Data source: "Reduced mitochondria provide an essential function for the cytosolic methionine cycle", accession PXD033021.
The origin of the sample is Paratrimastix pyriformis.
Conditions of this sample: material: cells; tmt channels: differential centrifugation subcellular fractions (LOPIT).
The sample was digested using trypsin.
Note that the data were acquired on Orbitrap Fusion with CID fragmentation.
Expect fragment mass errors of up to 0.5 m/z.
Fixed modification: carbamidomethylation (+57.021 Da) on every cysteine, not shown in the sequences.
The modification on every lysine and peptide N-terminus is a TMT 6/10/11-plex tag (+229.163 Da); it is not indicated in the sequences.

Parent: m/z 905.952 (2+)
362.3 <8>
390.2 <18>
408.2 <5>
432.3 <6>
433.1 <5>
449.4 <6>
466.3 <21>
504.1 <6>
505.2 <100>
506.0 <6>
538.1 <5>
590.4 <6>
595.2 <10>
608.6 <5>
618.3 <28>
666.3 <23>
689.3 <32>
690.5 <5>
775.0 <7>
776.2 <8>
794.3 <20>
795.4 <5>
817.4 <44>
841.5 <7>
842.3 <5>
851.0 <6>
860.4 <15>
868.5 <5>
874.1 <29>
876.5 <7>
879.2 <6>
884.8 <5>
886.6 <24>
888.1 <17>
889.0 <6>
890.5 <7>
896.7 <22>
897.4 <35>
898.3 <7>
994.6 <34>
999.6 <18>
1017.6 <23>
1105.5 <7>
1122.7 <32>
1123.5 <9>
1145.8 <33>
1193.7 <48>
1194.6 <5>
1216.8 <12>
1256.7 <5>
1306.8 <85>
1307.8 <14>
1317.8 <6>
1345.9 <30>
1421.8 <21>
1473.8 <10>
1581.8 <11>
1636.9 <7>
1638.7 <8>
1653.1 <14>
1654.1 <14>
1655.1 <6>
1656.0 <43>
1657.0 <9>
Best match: CDLAQSIQAEQYR
Estimated probability: 99%
Calculated monoisotopic mass: 1809.8882 Da | Matched intensity: 70% | Cleavages seen: 11 of 12 | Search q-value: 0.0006 | From protein: Glucosamine-6-phosphate deaminase (PAPYR_5649, A0ABQ8UHG3) | Position in protein: 760-772 | Species: Paratrimastix pyriformis | Neutral mass: 1809.889 Da | Specificity: one end was not made by the enzyme
Peak annotations:
362.3 <8> [a1]
390.2 <18> [b1]
408.2 <5> [unassigned]
432.3 <6> [unassigned]
433.1 <5> [unassigned]
449.4 <6> [y3-17]
466.3 <21> [y3]
504.1 <6> [unassigned]
505.2 <100> [b2]
506.0 <6> [unassigned]
538.1 <5> [unassigned]
590.4 <6> [a3]
595.2 <10> [y4]
608.6 <5> [unassigned]
618.3 <28> [b3]
666.3 <23> [y5]
689.3 <32> [b4]
690.5 <5> [unassigned]
775.0 <7> [unassigned]
776.2 <8> [unassigned]
794.3 <20> [y6]
795.4 <5> [y6 13C]
817.4 <44> [b5]
841.5 <7> [unassigned]
842.3 <5> [unassigned]
851.0 <6> [unassigned]
860.4 <15> [unassigned]
868.5 <5> [unassigned]
874.1 <29> [unassigned]
876.5 <7> [a6]
879.2 <6> [unassigned]
884.8 <5> [unassigned]
886.6 <24> [b6-18]
888.1 <17> [unassigned]
889.0 <6> [unassigned]
890.5 <7> [y7-17]
896.7 <22> [unassigned]
897.4 <35> [unassigned]
898.3 <7> [unassigned]
994.6 <34> [y8]
999.6 <18> [b7-18]
1017.6 <23> [b7]
1105.5 <7> [y9-17]
1122.7 <32> [y9]
1123.5 <9> [y9 13C]
1145.8 <33> [b8]
1193.7 <48> [y10]
1194.6 <5> [y10 13C]
1216.8 <12> [b9]
1256.7 <5> [unassigned]
1306.8 <85> [y11]
1307.8 <14> [y11 13C]
1317.8 <6> [a10]
1345.9 <30> [b10]
1421.8 <21> [y12]
1473.8 <10> [b11]
1581.8 <11> [unassigned]
1636.9 <7> [b12]
1638.7 <8> [unassigned]
1653.1 <14> [unassigned]
1654.1 <14> [unassigned]
1655.1 <6> [unassigned]
1656.0 <43> [unassigned]
1657.0 <9> [unassigned]